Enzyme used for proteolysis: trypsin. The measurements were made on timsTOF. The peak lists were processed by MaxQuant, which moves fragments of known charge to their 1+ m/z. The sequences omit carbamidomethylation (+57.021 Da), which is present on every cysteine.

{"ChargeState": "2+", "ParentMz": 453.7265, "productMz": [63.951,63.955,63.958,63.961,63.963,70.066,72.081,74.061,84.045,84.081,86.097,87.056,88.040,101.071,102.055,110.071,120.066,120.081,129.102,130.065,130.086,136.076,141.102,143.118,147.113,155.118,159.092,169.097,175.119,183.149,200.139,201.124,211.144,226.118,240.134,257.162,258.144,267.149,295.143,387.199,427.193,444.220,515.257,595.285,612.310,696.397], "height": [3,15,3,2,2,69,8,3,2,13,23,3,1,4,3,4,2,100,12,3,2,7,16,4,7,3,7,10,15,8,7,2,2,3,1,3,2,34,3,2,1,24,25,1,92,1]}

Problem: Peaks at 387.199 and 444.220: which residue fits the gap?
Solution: The gap amounts to 57.021; the matching residue is glycine (G) at residue mass 57.021.

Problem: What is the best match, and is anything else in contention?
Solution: FFPAGPDR, high

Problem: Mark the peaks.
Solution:
175.119	y1
387.199	y3
444.220	y4
515.257	y5
612.310	y6
295.143	b2
427.193	y4-NH3
595.285	y6-NH3
267.149	a2
141.102	internal PA-CO
169.097	internal PA
226.118	internal PAG
70.066	imm. P
88.040	imm. D
120.081	imm. F